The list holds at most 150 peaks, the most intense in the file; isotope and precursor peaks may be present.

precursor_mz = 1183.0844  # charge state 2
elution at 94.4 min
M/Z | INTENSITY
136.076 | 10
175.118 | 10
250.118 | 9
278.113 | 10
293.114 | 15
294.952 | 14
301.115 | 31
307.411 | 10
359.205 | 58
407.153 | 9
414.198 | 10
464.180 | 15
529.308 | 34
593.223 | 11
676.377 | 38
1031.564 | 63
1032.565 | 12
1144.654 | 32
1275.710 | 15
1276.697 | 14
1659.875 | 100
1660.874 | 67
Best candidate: IDANYEPWTMLGNLAFGLPSR, 0.90
Modified residues: none | Chemical formula: C108H161N27O31S | Calculated monoisotopic mass: 2364.1573 Da | Error: -1.3 ppm | Share of listed intensity explained: 94% | Bond coverage: 9 of 20 | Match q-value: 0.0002 | Residues whose order the peaks leave open: I1-N4, Y5-E6, P7-T9, G12-A15, G17-L18, P19-S20
Peak annotations:
| m/z | ion |
|---|---|
| 175.118 | y1 |
| 359.205 | y3 |
| 529.308 | y5 |
| 676.377 | y6 |
| 1031.564 | y10 |
| 1144.654 | y11 |
| 1275.710 | y12 |
| 1659.875 | y15 |
| 414.198 | b4 |
| 250.118 | internal-NY-CO |
| 278.113 | internal-NY |
| 293.114 | internal-YE |
| 301.115 | internal-DAN |
| 407.153 | internal-NYE |
| 464.180 | internal-DANY |
| 136.076 | imm. Y |
| 1032.565 | y10 M+1 |
| 1276.697 | y12 M+1 |
| 1660.874 | y15 M+1 |

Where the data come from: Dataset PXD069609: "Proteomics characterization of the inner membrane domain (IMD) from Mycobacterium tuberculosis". Sample source (organism): Mycobacterium tuberculosis TBR27. Membrane fractions pelleted, SDS-PAGE short run, in-gel trypsin digestion; nanoLC on C18 column, 150 min gradient, Q Exactive DDA, HCD. Experimental condition: material: inner membrane domain fraction; medium: Middlebrook 7H9 with OADC. The proteins were cleaved with trypsin. The instrument was Q Exactive.